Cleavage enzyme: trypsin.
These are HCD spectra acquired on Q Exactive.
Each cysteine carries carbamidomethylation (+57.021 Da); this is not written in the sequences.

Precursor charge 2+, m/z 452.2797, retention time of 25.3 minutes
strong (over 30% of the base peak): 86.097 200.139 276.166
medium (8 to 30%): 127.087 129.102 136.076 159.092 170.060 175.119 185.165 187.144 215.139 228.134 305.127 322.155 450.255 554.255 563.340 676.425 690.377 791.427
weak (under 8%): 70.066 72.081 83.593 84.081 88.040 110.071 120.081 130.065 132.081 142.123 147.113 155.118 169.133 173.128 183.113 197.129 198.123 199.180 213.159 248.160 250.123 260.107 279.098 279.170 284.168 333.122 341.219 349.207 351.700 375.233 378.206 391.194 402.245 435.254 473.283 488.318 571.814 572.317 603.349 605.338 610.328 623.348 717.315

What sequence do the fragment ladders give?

The uncharged mass of the precursor at m/z 452.2797 (2+) is 902.545 Da.

y ions in order from the C-terminus, measured from water plus a proton (19.018):
y1 147.113: +128.095 = K
y2 248.160: +101.047 = T
y3 349.207: +101.047 = T
y4 450.255: +101.048 = T
y5 563.340: +113.085 = L/I
y6 676.425: +113.085 = L/I
From the end of the y ladder to the whole peptide (MH+): 227.13 = maybe A + R, or L/I + N, or Q + V; order not shown

The b series is read from the N-terminus and starts from a proton (1.007):
b2 228.134: +227.127 = maybe A + R, or L/I + N, or Q + V; order not shown
b3 341.219: +113.085 = L/I

Partial sequence: [227.127]LLTTTK. Leu and Ile weigh the same, so both are written L.

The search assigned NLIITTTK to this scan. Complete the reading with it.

The gap of 227.127 is NL, calculated 227.127.
Peptide mass: 902.544 Da (calculated).

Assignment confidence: 0.99
Fragment annotation:
imm K-NH3 84.08
imm L/I 86.10
y1-H2O 129.10
y1 147.11
a2 200.14
b2 228.13
y2 248.16
b3 341.22
y3 349.21
y4 450.26
y5 563.34
y6 676.43